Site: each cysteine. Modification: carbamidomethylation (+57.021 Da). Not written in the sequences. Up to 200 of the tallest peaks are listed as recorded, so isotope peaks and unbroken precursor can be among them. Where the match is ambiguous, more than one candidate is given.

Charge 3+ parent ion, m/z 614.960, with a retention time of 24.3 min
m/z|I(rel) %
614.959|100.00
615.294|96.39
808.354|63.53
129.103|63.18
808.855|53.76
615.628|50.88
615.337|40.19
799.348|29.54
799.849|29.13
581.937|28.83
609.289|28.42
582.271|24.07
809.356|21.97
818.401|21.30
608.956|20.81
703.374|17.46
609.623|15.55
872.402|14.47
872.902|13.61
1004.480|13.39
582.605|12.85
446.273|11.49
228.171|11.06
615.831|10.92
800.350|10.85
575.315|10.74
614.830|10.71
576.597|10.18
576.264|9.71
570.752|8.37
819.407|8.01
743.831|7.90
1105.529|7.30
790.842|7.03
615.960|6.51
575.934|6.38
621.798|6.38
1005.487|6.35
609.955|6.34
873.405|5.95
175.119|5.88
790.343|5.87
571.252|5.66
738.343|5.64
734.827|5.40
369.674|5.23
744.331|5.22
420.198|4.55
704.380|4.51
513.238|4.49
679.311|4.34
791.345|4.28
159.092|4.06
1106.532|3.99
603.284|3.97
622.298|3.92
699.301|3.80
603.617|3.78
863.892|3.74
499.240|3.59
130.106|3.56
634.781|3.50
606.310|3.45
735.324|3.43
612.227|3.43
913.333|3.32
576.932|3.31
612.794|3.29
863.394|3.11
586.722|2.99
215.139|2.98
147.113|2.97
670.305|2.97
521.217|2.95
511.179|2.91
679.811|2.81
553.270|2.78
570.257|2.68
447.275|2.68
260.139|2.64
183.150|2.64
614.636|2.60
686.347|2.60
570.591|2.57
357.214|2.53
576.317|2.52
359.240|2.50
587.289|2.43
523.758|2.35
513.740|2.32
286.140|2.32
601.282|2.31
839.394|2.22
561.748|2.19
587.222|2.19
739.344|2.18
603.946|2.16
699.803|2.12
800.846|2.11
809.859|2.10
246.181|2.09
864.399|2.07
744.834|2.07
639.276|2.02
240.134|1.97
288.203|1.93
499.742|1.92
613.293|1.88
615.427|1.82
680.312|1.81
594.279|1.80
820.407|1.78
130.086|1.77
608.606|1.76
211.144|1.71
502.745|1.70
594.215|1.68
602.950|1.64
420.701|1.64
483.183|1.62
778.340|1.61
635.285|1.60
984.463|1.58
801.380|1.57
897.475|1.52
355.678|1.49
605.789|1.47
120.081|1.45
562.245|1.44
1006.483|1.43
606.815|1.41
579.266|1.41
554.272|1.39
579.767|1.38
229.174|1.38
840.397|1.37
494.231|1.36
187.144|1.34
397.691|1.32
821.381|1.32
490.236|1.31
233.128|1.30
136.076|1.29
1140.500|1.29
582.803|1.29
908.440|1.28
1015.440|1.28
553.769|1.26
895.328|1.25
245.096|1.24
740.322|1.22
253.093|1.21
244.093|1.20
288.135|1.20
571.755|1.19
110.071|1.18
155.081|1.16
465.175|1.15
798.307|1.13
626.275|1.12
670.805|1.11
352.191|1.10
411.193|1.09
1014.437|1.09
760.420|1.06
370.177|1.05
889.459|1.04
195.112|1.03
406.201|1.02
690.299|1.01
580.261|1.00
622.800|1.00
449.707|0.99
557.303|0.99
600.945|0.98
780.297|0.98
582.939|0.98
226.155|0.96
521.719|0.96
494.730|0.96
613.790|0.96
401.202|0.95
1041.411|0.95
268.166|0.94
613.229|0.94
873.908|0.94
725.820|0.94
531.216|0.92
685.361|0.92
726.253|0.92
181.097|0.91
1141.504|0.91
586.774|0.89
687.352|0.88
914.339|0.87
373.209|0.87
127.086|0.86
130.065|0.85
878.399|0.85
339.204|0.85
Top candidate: VKEEDHTWDQESALR (prob. 0.99)
Modifications: none; Formula: C78H119N23O29; Intensity explained: 76%; Bonds covered: 14 of 14; Order not fixed by the main ion series: none
Ion assignments:
  110.071 immonium H
  159.092 immonium W
  175.119 y1
  211.144 b2-NH3
  228.171 b2
  229.174 b2 M+1
  244.093 int. DQ
  253.093 int. DH
  260.139 int. TW-CO
  288.135 int. TW
  288.203 y2
  339.204 b3-H2O
  352.191 y6²⁺
  357.214 b3
  359.240 y3
  369.674 b6²⁺
  370.177 b6²⁺ M+1
  401.202 int. ESAL
  411.193 b7-H2O²⁺
  420.198 b7²⁺
  420.701 b7²⁺ M+1
  446.273 y4
  447.275 y4 M+1
  483.183 int. EDHT
  494.231 y8-NH3²⁺
  494.730 y8-NH3²⁺ M+1
  502.745 y8²⁺
  511.179 int. EEDH
  513.238 b8²⁺
  513.740 b8²⁺ M+1
  553.270 y9²⁺
  553.769 y9²⁺ M+1
  554.272 y9²⁺ M+2
  557.303 y5-H2O
  561.748 b9-H2O²⁺
  562.245 b9-H2O²⁺ M+1
  570.752 b9²⁺
  571.252 b9²⁺ M+1
  571.755 b9²⁺ M+2
  575.315 y5
  576.317 y5 M+1
  581.937 y14³⁺
  582.271 y14³⁺ M+1
  582.605 y14³⁺ M+2
  582.939 y14³⁺ M+3
  601.282 b5
  608.956 precursor-H2O³⁺
  609.289 precursor-NH3³⁺
  609.623 precursor-NH3³⁺ M+1
  609.955 precursor-NH3³⁺ M+2
  612.794 y10-H2O²⁺
  613.293 y10-H2O²⁺ M+1
  613.790 y10-H2O²⁺ M+2
  614.959 precursor³⁺
  615.294 precursor³⁺ M+1
  615.628 precursor³⁺ M+2
  615.960 precursor³⁺ M+3
  621.798 y10²⁺
  622.298 y10²⁺ M+1
  622.800 y10²⁺ M+2
  634.781 b10²⁺
  635.285 b10²⁺ M+1
  670.305 y11-H2O²⁺
  670.805 y11-H2O²⁺ M+1
  679.311 y11²⁺
  679.811 y11²⁺ M+1
  680.312 y11²⁺ M+2
  685.361 y6-H2O
  686.347 y6-NH3
  687.352 y6-NH3 M+1
  690.299 b11-H2O²⁺
  699.301 b11²⁺
  699.803 b11²⁺ M+1
  703.374 y6
  704.380 y6 M+1
  734.827 y12-H2O²⁺
  735.324 y12-H2O²⁺ M+1
  738.343 b6
  739.344 b6 M+1
  743.831 y12²⁺
  744.331 y12²⁺ M+1
  744.834 y12²⁺ M+2
  778.340 b13²⁺
  799.348 y13-H2O²⁺
  799.849 y13-H2O²⁺ M+1
  800.350 y13-H2O²⁺ M+2
  800.846 y13-H2O²⁺ M+3
  801.380 y7-NH3
  808.354 y13²⁺
  808.855 y13²⁺ M+1
  809.356 y13²⁺ M+2
  809.859 y13²⁺ M+3
  818.401 y7
  819.407 y7 M+1
  820.407 y7 M+2
  821.381 b7-H2O
  839.394 b7
  840.397 b7 M+1
  863.394 y14-H2O²⁺
  863.892 y14-NH3²⁺
  864.399 y14-NH3²⁺ M+1
  872.402 y14²⁺
  872.902 y14²⁺ M+1
  873.405 y14²⁺ M+2
  873.908 y14²⁺ M+3
  1004.480 y8
  1005.487 y8 M+1
  1006.483 y8 M+2
  1105.529 y9
  1106.532 y9 M+1
  1140.500 b9
  1141.504 b9 M+1

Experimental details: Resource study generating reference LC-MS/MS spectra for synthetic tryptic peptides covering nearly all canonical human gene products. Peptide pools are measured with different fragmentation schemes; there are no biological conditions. Sample details: run type: standard. Fragmentation = HCD. Sample: chemically synthesised peptides.